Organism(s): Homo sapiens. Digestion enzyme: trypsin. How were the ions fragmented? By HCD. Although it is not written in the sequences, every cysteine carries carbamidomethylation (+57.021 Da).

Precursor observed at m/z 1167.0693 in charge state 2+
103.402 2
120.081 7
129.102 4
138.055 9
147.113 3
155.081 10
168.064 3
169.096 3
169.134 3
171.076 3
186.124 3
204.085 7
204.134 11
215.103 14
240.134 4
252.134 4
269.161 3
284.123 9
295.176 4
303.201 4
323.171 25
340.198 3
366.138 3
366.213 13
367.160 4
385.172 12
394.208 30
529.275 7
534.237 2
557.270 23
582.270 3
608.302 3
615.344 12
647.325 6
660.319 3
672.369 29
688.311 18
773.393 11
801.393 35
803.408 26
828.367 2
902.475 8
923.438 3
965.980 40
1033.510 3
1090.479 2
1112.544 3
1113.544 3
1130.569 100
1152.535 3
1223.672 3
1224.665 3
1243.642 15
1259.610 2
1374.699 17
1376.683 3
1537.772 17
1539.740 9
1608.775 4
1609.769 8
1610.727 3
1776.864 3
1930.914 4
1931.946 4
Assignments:
129.102	y1-H2O
147.113	y1
155.081	int(PG)
169.096	int(PA)
186.124	y2-H2O
204.134	y2
215.103	b2
240.134	int(PAA)
252.134	int(PGP)
284.123	b3-H2O
303.201	y3
323.171	int(PGPA)
385.172	b4-H2O
394.208	int(PGPAA)
534.237	int(PAAYM)
557.270	y11-NH3^2
615.344	y6
647.325	int(PAAYML)
672.369	y7
803.408	y8
902.475	y9
965.980	y19^2
1033.510	y10
1090.479	b11
1112.544	y11-H2O
1113.544	y11-NH3
1130.569	y11
1243.642	y12
1374.699	y13
1537.772	y14
1608.775	y15
1776.864	y17
Peptide: VDSTPGPAAYMLPMVMGPNTVGK 99%
Modifications: none | Formula: C102H165N25O31S3 | Mass error: -1.1 ppm | Share of listed intensity explained: 70% | Protein: Ciliary microtubule associated protein 1A (CIMAP1A, Q96PU9) | Position in protein: 133-155 | Organism: Homo sapiens | Observed mass: 2332.124 Da | Residues whose order the peaks leave open: V1-D2, S3-T4, P5-G6, P7-A8, P18-T20